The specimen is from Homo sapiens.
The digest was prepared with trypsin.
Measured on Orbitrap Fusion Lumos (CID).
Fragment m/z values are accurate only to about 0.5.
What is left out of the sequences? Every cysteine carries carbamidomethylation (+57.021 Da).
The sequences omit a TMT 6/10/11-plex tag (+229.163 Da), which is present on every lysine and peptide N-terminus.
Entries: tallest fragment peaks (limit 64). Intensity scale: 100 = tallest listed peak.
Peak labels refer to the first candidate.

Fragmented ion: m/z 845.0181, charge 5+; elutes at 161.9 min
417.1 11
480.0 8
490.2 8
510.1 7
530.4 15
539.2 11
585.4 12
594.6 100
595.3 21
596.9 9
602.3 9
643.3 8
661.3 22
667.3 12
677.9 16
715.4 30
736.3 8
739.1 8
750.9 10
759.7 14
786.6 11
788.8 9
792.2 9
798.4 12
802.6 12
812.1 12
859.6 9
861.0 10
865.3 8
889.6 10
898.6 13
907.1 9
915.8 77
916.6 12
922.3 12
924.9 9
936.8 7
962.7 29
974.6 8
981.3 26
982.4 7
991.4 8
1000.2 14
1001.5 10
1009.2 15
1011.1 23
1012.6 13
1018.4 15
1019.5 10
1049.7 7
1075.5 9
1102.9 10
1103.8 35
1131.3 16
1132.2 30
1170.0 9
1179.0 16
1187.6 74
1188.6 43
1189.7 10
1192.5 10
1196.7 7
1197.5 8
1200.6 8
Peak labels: 417.1 is y3 | 585.4 is y5 | 1187.6 is y10 | 594.6 is y10(2+) | 915.8 is y16(2+) | 602.3 is b4 | 715.4 is b5 | 802.6 is b6 | 889.6 is b7 | 1192.5 is b10 | 1009.2 is b18(2+) | 1131.3 is b20(2+) | 1049.7 is a9 | 1188.6 is y10 isotope
Best hit: TLSAISSSTDPTSYDGFGPFMPGFDIIPYNDLPALER
Probability: 0.90
Modifications: only the fixed ones | Monoisotopic mass: 4220.0503 Da | Precursor error: +0.9 ppm | Matched intensity: 40% | From protein: Ornithine aminotransferase, mitochondrial (OAT, P04181) | Precursor neutral mass: 4220.054 Da | Residues the ladder does not order: T1-A4, S8-D10, P11-G18, P19-F20, P22-I27, P28-L32, P33-A34, L35-R37